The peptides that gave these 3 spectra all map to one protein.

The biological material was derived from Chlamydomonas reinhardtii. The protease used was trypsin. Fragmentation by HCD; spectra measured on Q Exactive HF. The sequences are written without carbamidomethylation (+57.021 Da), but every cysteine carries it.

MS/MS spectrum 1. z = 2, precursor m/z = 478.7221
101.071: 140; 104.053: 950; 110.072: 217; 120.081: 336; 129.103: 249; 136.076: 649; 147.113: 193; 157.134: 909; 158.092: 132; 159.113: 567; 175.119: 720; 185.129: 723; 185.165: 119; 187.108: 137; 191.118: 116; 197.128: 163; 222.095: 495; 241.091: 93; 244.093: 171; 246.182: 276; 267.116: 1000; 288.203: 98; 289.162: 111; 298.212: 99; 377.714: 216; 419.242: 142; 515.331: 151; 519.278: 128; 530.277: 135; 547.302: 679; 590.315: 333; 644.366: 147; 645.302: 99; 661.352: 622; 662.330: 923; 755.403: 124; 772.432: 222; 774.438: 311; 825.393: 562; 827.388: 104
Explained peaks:
- 175.119: y1
- 288.203: y2
- 419.242: y3
- 547.302: y4
- 662.330: y5
- 825.393: y6
- 158.092: y1-17
- 530.277: y4-17
- 645.302: y5-17
- 267.116: a2
- 244.093: DQ internal
- 101.071: Q immonium
- 104.053: M immonium
- 136.076: Y immonium
Putative peptide: MYDQMIR
Conf.: 0.99
Competing matches: -

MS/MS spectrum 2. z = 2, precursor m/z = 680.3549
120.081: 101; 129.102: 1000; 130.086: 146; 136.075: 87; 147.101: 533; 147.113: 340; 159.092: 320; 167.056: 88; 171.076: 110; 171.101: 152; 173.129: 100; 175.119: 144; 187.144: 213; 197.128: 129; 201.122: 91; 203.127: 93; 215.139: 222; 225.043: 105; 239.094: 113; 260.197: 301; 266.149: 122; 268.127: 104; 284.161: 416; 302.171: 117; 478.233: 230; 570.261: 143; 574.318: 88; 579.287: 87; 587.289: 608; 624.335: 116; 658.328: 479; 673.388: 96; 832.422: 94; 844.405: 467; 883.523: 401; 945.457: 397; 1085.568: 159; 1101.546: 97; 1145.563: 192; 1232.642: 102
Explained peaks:
- 175.119: y1
- 587.289: y5
- 658.328: y6
- 844.405: y7
- 945.457: y8
- 1145.563: y10
- 215.139: b2
- 302.171: b3
- 570.261: y5-17
- 197.128: b2-18
- 284.161: b3-18
- 187.144: a2
- 173.129: SL-28 internal
- 201.122: SL internal
- 159.092: W immonium
Putative peptide: ITSLTWAPNNSR
Conf.: 0.99
Competing matches: -

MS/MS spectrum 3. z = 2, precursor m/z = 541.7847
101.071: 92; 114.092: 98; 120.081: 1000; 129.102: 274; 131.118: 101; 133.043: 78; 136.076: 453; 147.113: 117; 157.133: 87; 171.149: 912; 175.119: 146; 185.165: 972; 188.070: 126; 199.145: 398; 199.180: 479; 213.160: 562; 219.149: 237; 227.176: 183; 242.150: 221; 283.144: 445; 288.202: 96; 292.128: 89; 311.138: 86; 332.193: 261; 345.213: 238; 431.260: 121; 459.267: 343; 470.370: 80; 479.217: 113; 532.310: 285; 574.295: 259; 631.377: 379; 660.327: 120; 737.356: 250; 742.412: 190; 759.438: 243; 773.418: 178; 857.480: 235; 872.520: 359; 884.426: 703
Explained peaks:
- 175.119: y1
- 459.267: y4
- 574.295: y5
- 737.356: y6
- 884.426: y7
- 199.145: b2
- 171.149: a2
- 120.081: F immonium
- 136.076: Y immonium
Putative peptide: VVFYDLNGR
Conf.: 0.99
Competing matches: -

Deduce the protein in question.
Intraflagellar transport protein 172 (IFT172, Q5DM57).